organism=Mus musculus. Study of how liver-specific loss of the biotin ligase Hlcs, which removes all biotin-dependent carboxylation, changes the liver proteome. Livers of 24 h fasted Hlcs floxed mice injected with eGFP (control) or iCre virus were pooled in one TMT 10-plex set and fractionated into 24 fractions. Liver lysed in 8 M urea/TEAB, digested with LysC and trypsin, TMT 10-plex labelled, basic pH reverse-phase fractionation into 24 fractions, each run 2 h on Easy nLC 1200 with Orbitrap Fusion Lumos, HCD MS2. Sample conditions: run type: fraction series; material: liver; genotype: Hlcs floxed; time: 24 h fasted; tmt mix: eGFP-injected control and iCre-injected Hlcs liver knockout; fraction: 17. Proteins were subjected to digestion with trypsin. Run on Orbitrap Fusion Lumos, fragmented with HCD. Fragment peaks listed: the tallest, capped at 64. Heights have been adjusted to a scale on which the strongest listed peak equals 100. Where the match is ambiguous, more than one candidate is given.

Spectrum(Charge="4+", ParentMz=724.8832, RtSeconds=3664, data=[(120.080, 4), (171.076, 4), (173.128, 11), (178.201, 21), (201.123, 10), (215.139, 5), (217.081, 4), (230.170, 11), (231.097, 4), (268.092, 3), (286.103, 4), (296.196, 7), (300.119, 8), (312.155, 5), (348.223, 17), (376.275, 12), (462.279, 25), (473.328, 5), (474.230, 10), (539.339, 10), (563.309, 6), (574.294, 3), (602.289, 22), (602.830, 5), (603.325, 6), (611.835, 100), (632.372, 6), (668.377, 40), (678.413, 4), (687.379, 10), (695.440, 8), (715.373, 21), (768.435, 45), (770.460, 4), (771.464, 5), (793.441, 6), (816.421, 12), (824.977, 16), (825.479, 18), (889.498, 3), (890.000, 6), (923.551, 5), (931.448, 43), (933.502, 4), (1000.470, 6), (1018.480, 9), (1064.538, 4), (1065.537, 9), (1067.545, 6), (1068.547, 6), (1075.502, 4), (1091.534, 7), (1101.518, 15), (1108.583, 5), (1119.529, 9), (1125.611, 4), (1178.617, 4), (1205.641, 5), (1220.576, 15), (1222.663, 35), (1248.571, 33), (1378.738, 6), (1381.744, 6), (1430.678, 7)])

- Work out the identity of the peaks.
  611.84 -> y8(2+), 768.44 -> y11(2+), 931.45 -> b8, 668.38 -> y9(2+), 1222.66 -> y8, 1248.57 -> b11, 462.28 -> y5(2+), 602.29 -> b5, 715.37 -> b6, 825.48 -> y12(2+) iso1, 348.22 -> y3(2+), 824.98 -> y12(2+), 1220.58 -> a11, 1101.52 -> b10-18, 376.28 -> y1, 816.42 -> b7, 230.17 -> tag ion, 173.13 -> int IS-28, 474.23 -> b4, 687.38 -> a6, 539.34 -> y2, 201.12 -> int IS, 1018.48 -> b9, 1119.53 -> b10, 300.12 -> int PSD, 695.44 -> y3, 1430.68 -> b13-18, 1091.53 -> a10, 793.44 -> y4-17, 1000.47 -> b9-18, 563.31 -> y7(2+), 890.00 -> y13(2+) iso1, 603.33 -> y8-17(2+), 1108.58 -> y7-17, 923.55 -> y5, 215.14 -> int LT, 1205.64 -> y8-17, 602.83 -> y8-18(2+), 217.08 -> int TD, 1125.61 -> y7, 231.10 -> int TE, 678.41 -> y3-17, 889.50 -> y13(2+), 574.29 -> a5

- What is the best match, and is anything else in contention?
  SRTEQLTDSTEISLLPSDIDRYK(tmt)
Assignment confidence: almost certain, 99%

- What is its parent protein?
  Glycerol-3-phosphate dehydrogenase, mitochondrial (Gpd2, Q64521), residues 607 to 629.

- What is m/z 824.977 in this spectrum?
  m/z 824.977 is due to y12(2+), that is, the last 12 residues (ISLLPSDIDRYK), charge 2+.

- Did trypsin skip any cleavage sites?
  2 missed, following R2 and R21.